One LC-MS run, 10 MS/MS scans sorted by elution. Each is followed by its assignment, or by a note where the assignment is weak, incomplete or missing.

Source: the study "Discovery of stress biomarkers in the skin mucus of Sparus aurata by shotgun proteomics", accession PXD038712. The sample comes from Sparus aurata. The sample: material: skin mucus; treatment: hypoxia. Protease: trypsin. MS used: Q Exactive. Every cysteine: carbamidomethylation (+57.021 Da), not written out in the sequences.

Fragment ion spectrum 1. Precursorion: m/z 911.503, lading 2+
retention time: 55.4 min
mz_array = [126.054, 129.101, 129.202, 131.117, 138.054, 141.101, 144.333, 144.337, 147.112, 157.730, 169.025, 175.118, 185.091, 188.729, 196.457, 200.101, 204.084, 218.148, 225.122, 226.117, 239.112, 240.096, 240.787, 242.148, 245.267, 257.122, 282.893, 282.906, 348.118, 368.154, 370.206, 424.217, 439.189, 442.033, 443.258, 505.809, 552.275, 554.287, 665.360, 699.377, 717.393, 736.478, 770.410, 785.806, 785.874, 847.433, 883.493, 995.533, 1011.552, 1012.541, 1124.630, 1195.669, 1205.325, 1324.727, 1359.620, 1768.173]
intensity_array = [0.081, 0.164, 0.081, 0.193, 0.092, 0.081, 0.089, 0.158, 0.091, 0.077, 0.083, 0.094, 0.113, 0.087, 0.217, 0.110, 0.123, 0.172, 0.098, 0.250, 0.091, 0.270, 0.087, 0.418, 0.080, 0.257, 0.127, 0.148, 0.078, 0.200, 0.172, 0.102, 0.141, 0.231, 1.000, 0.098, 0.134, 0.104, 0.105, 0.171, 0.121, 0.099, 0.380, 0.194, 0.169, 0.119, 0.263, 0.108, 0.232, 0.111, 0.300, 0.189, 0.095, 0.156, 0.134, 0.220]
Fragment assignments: {"y1": 147.112, "y2": 218.148, "y4": 443.258, "y6": 699.377, "y7": 770.410, "y8": 883.493, "y9": 1011.552, "y10": 1124.630, "y11": 1195.669, "b2": 242.148, "b3": 370.206, "y1-H2O": 129.101, "y5-NH3": 554.287, "b2-NH3": 225.122}
ID: LQQQQALQLAQQPQAK picked at isotope +1
Confidence: very likely
PTMs: none | Elemental formula: C78H133N25O25

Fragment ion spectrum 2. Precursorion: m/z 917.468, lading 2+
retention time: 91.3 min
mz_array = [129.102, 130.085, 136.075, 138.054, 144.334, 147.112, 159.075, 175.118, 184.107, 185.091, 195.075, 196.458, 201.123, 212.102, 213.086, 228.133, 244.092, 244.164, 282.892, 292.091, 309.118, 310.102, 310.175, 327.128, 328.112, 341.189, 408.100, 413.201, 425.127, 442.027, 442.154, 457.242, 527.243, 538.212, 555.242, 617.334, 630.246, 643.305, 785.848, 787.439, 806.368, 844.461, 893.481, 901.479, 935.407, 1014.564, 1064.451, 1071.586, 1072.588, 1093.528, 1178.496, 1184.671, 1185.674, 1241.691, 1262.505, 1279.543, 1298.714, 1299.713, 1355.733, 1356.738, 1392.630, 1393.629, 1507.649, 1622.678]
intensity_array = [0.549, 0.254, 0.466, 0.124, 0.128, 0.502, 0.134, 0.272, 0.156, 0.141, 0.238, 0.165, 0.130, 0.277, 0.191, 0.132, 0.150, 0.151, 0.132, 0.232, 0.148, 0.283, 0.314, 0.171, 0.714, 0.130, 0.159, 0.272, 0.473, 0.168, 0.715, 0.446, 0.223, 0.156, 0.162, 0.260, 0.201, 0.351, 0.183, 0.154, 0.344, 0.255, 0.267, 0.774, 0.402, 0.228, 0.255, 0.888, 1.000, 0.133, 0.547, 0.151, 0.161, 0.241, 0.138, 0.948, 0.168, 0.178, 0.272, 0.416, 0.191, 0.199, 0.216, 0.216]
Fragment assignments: none made
ID: no confident match

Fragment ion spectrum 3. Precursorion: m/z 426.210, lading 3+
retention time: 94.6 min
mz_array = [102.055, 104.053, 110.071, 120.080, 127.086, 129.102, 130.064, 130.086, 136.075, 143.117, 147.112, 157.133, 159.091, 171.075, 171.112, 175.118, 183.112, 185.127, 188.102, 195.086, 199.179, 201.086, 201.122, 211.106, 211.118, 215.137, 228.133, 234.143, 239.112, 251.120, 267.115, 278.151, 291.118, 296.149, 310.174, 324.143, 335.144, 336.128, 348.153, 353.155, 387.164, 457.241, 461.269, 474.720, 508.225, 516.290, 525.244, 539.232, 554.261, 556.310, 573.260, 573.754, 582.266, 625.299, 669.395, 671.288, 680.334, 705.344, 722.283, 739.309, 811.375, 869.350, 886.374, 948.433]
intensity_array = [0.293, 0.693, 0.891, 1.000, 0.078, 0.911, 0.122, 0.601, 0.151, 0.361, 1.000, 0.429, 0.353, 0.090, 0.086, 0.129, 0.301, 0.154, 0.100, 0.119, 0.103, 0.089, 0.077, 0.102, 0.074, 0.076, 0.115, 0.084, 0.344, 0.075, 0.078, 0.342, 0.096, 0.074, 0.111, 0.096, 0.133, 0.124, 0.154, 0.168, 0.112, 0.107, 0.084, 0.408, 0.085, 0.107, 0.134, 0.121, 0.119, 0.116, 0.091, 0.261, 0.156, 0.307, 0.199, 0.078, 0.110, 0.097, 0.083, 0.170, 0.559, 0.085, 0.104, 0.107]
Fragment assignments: none made
ID: unassigned

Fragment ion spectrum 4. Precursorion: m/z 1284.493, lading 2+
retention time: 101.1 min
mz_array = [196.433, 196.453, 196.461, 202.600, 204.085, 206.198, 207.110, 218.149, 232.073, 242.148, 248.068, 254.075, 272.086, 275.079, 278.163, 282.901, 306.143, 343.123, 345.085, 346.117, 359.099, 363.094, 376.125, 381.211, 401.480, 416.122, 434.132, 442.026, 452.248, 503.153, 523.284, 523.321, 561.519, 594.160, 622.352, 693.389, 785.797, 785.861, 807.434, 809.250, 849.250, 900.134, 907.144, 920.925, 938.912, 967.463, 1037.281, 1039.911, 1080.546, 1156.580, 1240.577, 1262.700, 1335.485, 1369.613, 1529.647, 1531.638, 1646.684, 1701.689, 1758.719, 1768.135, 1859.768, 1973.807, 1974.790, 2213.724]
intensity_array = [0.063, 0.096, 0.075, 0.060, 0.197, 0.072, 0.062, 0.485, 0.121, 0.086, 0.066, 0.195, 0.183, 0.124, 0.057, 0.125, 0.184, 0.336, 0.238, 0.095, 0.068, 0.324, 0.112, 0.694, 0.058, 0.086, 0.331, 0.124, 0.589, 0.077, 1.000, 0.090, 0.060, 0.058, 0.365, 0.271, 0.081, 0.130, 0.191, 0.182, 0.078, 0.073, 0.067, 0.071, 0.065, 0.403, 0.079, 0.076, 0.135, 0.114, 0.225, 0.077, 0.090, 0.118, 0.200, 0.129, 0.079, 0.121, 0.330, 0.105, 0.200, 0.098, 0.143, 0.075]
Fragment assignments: {"y2": 218.149, "y3": 381.211, "y4": 452.248, "y5": 523.284, "y6": 622.352, "y7": 693.389, "y8": 807.434, "y9": 967.463, "y10": 1080.546, "y11": 1240.577, "y12": 1369.613, "y13": 1529.647, "y15": 1701.689, "y16": 1758.719, "y17": 1859.768, "y18": 1973.807, "b3": 363.094, "b4": 434.132, "b5": 594.160, "b7": 809.250, "b3-H2O": 345.085, "b4-H2O": 416.122, "b8-NH3": 849.250, "int. CA": 232.073, "int. AVA": 242.148, "int. SC": 248.068, "int. CN": 275.079, "int. AAY": 306.143, "int. ACN": 346.117, "int. CNT": 376.125}
ID: DSCACNTGGDCECLCNAVAAYAK picked at isotope +1
Confidence: very likely
PTMs: only the fixed ones | Elemental formula: C98H155N31O40S5

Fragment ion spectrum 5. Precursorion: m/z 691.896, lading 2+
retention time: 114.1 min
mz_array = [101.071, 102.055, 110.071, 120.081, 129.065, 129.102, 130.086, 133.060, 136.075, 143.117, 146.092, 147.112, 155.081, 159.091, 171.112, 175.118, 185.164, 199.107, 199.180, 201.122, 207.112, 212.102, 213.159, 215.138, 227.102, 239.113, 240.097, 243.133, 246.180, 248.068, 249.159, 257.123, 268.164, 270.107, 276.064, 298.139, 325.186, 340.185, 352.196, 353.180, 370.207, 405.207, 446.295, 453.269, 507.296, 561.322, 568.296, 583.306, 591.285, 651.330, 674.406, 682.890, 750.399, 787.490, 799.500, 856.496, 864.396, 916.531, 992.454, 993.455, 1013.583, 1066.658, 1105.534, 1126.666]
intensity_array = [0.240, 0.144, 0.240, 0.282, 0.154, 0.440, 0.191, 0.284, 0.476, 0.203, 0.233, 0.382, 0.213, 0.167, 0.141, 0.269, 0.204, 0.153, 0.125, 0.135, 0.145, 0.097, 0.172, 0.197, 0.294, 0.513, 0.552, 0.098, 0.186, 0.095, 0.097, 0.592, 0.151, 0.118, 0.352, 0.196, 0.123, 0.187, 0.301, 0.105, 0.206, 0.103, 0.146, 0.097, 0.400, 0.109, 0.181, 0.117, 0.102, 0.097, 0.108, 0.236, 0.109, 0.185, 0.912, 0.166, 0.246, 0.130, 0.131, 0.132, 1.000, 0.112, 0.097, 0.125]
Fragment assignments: {"y1": 175.118, "y9": 1013.583, "y9++": 507.296, "y10": 1126.666, "b2": 257.123, "b3": 370.207, "b2-H2O": 239.113, "b2-NH3": 240.097, "b3-H2O": 352.196, "b3-NH3": 353.180, "a1": 101.071, "precursor-H2O++": 682.890}
ID: QQLIMSPLIPSR
Confidence: long shot
Looks chimeric with: DCLQSWWTER, charge 2, m/z 690.80; its peaks: b2 276.064, y3 405.207, y4 591.285, y6 864.396, y7 992.454, y8 1105.534

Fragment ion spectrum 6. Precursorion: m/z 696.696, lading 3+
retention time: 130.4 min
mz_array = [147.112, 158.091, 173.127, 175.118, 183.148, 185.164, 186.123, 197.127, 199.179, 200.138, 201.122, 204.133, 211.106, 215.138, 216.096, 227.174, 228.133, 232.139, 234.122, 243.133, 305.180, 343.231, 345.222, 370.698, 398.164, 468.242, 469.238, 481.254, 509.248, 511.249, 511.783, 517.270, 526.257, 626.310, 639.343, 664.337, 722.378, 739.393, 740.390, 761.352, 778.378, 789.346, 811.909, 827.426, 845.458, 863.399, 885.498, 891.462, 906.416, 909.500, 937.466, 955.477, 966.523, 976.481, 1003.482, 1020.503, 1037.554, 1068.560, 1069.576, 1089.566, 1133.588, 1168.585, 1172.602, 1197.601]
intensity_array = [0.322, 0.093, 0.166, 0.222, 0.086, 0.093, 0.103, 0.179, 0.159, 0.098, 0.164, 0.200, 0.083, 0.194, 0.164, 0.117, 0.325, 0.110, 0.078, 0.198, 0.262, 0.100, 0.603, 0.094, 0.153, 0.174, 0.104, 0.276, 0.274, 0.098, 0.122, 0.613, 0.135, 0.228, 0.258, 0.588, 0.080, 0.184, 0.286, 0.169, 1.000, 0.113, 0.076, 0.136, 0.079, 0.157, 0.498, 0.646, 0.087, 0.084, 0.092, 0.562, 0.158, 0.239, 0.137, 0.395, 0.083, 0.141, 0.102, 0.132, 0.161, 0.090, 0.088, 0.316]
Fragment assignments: none made
ID: no peptide assigned

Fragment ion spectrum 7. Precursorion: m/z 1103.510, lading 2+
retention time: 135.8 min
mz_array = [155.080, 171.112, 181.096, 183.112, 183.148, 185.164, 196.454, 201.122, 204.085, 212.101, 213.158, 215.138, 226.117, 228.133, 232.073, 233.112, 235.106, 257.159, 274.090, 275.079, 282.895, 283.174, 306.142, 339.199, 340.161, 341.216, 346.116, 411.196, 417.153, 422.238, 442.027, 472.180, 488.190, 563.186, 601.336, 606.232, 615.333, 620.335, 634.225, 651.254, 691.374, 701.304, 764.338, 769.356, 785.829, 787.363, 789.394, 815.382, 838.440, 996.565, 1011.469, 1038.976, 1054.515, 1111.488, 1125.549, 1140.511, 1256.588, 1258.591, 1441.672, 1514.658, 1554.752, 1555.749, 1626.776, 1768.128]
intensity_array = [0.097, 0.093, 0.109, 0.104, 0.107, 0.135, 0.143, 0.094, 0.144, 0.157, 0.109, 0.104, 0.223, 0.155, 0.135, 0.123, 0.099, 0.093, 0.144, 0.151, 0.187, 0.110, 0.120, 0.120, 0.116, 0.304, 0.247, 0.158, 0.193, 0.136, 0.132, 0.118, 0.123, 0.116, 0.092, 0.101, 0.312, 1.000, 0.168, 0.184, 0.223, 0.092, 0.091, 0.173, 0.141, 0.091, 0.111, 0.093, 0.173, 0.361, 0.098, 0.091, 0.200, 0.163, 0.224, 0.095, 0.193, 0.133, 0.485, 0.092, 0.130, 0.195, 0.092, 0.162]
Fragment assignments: none made
ID: not identified

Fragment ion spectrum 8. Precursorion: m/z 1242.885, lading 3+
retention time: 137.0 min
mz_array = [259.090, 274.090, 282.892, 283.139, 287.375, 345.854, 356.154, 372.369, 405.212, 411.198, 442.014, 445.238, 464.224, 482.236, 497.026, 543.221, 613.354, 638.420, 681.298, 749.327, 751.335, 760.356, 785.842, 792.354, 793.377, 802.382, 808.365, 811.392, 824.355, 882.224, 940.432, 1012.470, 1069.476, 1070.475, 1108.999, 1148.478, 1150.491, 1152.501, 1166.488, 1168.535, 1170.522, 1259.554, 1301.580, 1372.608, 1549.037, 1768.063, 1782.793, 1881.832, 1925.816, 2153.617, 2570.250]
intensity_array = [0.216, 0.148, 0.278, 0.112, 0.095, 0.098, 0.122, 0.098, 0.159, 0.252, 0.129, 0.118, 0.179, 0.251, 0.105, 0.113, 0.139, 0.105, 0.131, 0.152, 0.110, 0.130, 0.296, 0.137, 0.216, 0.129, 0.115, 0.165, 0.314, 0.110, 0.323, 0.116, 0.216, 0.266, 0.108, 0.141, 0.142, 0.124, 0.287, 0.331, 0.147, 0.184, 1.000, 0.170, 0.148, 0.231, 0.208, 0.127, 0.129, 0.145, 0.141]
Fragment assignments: none made
ID: no peptide assigned

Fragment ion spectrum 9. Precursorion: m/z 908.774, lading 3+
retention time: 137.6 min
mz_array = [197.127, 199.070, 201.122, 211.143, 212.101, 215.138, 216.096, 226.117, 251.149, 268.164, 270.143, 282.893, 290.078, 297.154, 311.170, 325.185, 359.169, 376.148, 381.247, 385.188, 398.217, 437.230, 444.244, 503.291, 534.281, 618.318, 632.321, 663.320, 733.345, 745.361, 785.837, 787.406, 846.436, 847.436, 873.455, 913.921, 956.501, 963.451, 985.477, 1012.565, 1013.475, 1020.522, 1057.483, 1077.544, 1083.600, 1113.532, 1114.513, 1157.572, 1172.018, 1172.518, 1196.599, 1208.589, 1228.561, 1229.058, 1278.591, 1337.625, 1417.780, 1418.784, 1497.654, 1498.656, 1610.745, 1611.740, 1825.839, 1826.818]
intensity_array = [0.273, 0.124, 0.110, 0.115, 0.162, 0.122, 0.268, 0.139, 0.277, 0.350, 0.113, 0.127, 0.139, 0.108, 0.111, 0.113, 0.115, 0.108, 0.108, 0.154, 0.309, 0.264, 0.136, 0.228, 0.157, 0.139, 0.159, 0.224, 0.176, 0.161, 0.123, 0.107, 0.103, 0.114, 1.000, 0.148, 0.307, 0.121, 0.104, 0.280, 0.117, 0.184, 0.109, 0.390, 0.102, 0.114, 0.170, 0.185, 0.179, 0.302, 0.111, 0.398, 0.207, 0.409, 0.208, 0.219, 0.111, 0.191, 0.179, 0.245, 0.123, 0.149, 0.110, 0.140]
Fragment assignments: none made
ID: none found

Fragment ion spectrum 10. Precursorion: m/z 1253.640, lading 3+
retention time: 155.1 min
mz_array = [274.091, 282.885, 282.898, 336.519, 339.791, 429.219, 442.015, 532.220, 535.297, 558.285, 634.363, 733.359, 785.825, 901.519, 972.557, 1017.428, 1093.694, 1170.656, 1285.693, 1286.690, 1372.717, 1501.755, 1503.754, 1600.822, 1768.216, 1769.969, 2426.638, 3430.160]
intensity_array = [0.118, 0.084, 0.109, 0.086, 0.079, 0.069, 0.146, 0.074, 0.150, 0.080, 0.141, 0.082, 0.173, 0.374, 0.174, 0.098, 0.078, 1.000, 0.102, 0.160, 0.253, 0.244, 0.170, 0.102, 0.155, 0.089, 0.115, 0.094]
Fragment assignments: {"y4": 535.297, "y5": 634.363, "y8": 901.519, "y9": 972.557, "y11": 1170.656, "y12": 1285.693, "y13": 1372.717, "y14": 1501.755, "y15": 1600.822, "b5": 558.285, "y12 iso1": 1286.690}
ID: TIQNTFSSPVNDFTMILFTVESDPTAPAVVNFVR picked at isotope +1
Confidence: very likely
PTMs: none | Elemental formula: C170H261N41O53S